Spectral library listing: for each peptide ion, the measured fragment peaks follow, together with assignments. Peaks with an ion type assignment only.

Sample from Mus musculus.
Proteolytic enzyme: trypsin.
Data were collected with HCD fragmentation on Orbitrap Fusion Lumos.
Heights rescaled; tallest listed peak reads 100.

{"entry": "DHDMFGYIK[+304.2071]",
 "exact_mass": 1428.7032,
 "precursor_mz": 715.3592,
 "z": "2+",
 "peakList": [[110.071, 22, "Imm-H"], [120.081, 3, "Imm-F"], [136.075, 3, "Imm-Y"], [225.098, 12, "a2"], [235.082, 5, "b2-H2O"], [253.093, 70, "b2"], [305.214, 19, "whole tag"], [350.110, 25, "b3-H2O"], [368.120, 100, "b3"], [384.134, 4, "internal-HDM"], [451.320, 72, "y1"], [471.166, 7, "a4"], [499.161, 19, "b4"], [564.404, 26, "y2"], [618.234, 4, "a5"], [646.230, 6, "b5"], [703.250, 7, "b6"], [727.467, 13, "y3"], [784.490, 38, "y4"], [838.318, 5, "a7"], [866.314, 5, "b7"], [931.558, 29, "y5"], [1062.596, 11, "y6"], [1177.624, 7, "y7"]]}
Confidence: 99%

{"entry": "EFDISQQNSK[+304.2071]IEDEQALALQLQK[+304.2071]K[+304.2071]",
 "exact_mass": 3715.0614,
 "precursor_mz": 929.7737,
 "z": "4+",
 "peakList": [[101.071, 12, "Imm-Q"], [120.081, 15, "Imm-F"], [201.124, 33, "internal-IS"], [216.098, 21, "internal-SQ"], [229.119, 9, "internal-DI"], [245.077, 10, "internal-ED"], [249.124, 42, "a2"], [259.108, 71, "b2-H2O"], [263.104, 11, "internal-FD"], [277.119, 10, "b2"], [305.215, 45, "whole tag"], [313.188, 10, "internal-QAL"], [344.157, 10, "internal-SQQ"], [373.136, 11, "internal-DEQ"], [374.136, 100, "b3-H2O"], [392.146, 74, "b3"], [442.315, 17, "y2^2"], [444.174, 12, "internal-DEQA"], [451.321, 60, "y1"], [477.236, 16, "a4"], [487.221, 15, "b4-H2O"], [502.333, 12, "internal-SK[+304.2071]-H2O"], [505.231, 10, "b4"], [506.345, 27, "y3^2"], [520.342, 9, "internal-SK[+304.2071]"], [562.888, 39, "y4^2"], [574.254, 20, "b5-H2O"], [618.406, 13, "y5-NH3^2"], [626.917, 41, "y5^2"], [634.385, 11, "internal-NSK[+304.2071]"], [683.459, 45, "y6^2"], [718.978, 57, "y7^2"], [747.471, 11, "internal-NSK[+304.2071]I"], [762.446, 13, "internal-QNSK[+304.2071]"], [775.520, 33, "y8^2"], [811.039, 28, "y9^2"], [811.540, 30, "y9^2 iso1"], [875.069, 11, "y10^2"], [883.624, 33, "y2"], [939.591, 10, "y11^2"], [1011.683, 25, "y3"], [1124.768, 29, "y4"], [1252.827, 25, "y5"], [1365.913, 17, "y6"], [1436.949, 14, "y7"]]}
Confidence: 99%

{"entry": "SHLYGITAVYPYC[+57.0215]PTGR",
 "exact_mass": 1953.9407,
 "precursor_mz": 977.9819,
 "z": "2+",
 "peakList": [[110.071, 8, "Imm-H"], [136.076, 5, "Imm-Y"], [175.118, 6, "y1"], [197.103, 8, "a2"], [225.098, 100, "b2"], [338.182, 55, "b3"], [413.214, 10, "y4-NH3"], [558.268, 9, "b5"], [671.352, 6, "b6"], [850.388, 20, "y7"], [1013.452, 14, "y8"], [1183.555, 12, "y10"], [1284.600, 14, "y11"], [1454.709, 10, "y13"], [1455.707, 16, "y13 iso1"]]}
Confidence: 99%

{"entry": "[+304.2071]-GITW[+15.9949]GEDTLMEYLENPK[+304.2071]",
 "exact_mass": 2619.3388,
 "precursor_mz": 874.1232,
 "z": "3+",
 "peakList": [[136.076, 20, "Imm-Y"], [451.320, 62, "y1"], [475.318, 31, "b2"], [548.375, 100, "y2"], [558.360, 23, "b3-H2O"], [576.368, 26, "b3"], [778.442, 36, "b4"], [791.460, 30, "y4"], [1162.570, 36, "b8-H2O"], [1180.578, 23, "b8"], [1293.659, 28, "b9"]]}
Confidence: 90%

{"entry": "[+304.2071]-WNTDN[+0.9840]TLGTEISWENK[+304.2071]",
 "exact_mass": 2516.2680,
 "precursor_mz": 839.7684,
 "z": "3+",
 "peakList": [[102.055, 11, "Imm-E"], [159.091, 38, "Imm-W"], [305.214, 28, "whole tag"], [451.320, 100, "y1"], [491.295, 24, "b1"], [548.333, 11, "y2-NH3"], [565.364, 52, "y2"], [605.338, 23, "b2"], [676.393, 14, "y3-H2O"], [694.407, 64, "y3"], [706.385, 14, "b3"], [821.411, 43, "b4"], [880.485, 29, "y4"], [936.435, 21, "b5"], [967.520, 40, "y5"], [1019.475, 19, "b6-H2O"], [1037.490, 50, "b6"], [1150.566, 17, "b7"], [1207.587, 12, "b8"]]}
Confidence: 99%